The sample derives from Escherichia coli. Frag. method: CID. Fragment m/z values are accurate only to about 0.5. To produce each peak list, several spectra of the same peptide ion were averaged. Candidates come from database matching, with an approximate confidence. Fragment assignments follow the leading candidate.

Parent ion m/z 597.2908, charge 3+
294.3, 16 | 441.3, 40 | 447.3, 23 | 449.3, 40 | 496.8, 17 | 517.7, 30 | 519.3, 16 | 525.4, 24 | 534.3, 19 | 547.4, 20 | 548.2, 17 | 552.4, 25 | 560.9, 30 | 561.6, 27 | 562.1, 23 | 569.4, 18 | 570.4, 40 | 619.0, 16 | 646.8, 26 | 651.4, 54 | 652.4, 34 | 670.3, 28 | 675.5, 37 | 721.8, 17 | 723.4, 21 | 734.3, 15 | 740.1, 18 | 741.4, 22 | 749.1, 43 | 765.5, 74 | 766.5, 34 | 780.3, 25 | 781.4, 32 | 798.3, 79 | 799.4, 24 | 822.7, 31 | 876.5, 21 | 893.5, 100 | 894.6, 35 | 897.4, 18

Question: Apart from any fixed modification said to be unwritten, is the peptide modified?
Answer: Yes. Modification list: oxidation on M2.

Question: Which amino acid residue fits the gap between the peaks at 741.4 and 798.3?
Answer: It works out to 56.9, which fits glycine (G) (residue mass 57.0).

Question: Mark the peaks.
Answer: y2 +FK 294.3, y3 +F 441.3, y5 +PL 651.4, y6 +N 765.5, y7 +Q 893.5, y7++ 447.3, y8++ +V 496.8, y9++ +G 525.4, y10++ +A 560.9, y13++ +TGY 721.8, b6 670.3, b7 +A 741.4, b8 +G 798.3, b9 +V 897.4, b9++ 449.3, b11++ +QN 570.4, b12++ +P 619.0, b13++ +L 675.5, b14++ +F 749.1, b15++ +F 822.7, y7-NH3 876.5, b7-H2O 723.4, b8-H2O 780.3, b14-H2O++ 740.1, y6 isotope 766.5, b8 isotope 799.4, y7 isotope 894.6

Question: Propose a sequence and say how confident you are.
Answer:
1. SM[Oxidation]NTGYAGVQNPLFFK [almost certain, 99%]

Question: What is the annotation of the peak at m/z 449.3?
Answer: m/z: 449.3 | Ion: b9++ | Description: the first 9 residues (SMNTGYAGV), charge 2+

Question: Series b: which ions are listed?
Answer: b6, b7, b8, b9, b11, b12, b13, b14 and b15.